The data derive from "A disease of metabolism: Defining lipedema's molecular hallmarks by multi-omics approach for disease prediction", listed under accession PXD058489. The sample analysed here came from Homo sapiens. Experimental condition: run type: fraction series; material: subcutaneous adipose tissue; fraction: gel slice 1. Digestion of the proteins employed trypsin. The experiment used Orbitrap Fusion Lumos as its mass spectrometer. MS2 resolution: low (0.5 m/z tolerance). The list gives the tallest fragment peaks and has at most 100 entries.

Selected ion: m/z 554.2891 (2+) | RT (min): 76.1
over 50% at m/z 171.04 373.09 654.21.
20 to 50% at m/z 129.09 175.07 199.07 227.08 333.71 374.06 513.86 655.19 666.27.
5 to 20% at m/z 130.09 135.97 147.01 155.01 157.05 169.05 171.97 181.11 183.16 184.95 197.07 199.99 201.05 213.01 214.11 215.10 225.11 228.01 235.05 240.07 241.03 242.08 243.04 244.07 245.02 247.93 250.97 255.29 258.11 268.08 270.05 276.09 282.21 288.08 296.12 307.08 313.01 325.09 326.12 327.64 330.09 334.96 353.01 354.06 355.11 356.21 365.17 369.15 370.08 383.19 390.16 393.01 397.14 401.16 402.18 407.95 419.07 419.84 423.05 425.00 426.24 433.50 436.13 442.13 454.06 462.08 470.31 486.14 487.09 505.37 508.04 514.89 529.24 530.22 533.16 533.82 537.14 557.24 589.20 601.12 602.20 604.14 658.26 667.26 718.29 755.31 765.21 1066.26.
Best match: (pyro)-QGSPTPALPEK, confident, 98%
Formula: C49H78N12O17
Theoretical neutral mass: 1106.5608 Da
Intensity explained: 32%
Bonds covered: 8 of 10
Source protein: Tensin-1 (TNS1, Q9HBL0)
Precursor neutral mass: 1106.564 Da
Stretches of unproven order: Q1-G2, S3-P4
Interpreted peaks: y1 (147.01) | b2 (169.05) | y2 (276.09) | a4 (325.09) | y6^2 (327.64) | b4-H2O (334.96) | b4 (353.01) | y3-H2O (355.11) | y3 (373.09) | y3 13C (374.06) | b5-H2O (436.13) | b5 (454.06) | y9^2 (470.31) | y4 (486.14) | y4 13C (487.09) | b6-H2O (533.16) | y5 (557.24) | b7-H2O (604.14) | y6 (654.21) | y6 13C (655.19) | b8-NH3 (718.29) | y7 (755.31)